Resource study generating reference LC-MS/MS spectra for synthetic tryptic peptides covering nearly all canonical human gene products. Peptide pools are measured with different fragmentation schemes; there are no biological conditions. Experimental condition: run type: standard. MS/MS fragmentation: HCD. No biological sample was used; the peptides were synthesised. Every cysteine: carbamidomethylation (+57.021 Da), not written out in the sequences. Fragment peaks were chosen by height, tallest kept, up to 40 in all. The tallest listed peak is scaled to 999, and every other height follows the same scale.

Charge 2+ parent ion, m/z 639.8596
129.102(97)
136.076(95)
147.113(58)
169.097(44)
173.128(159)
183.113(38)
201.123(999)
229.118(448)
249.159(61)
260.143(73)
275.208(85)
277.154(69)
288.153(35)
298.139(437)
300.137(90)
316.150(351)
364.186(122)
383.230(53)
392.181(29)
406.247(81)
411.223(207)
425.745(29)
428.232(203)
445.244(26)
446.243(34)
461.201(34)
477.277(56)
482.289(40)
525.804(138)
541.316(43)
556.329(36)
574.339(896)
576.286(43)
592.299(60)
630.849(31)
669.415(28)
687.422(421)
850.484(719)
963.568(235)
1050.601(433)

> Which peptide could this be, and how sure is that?
DLSLYLPAMKK (high)

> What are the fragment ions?
a2 at 201.123 | y5 at 574.339 | y7 at 850.484 | b2 at 229.118 | b3-H2O at 298.139 | y9 at 1050.601 | y6 at 687.422 | b3 at 316.150 | y8 at 963.568 | b4-H2O at 411.223 | int(PAMK) at 428.232 | y9++ at 525.804 | int(SLY) at 364.186 | y1-H2O at 129.102 | Imm-Y at 136.076 | int(PAM) at 300.137 | y2 at 275.208 | y3 at 406.247 | int(MK) at 260.143 | int(LY) at 277.154 | int(LY-CO) at 249.159 | b5 at 592.299 | y1 at 147.113 | int(PA) at 169.097 | y8++ at 482.289 | a3 at 288.153 | prec-H2O++ at 630.849 | y7++ at 425.745 | int(YLPA) at 445.244

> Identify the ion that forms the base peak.
Assignment for m/z 201.123: a2, i.e. the first 2 residues (DL), charge 1+, minus CO.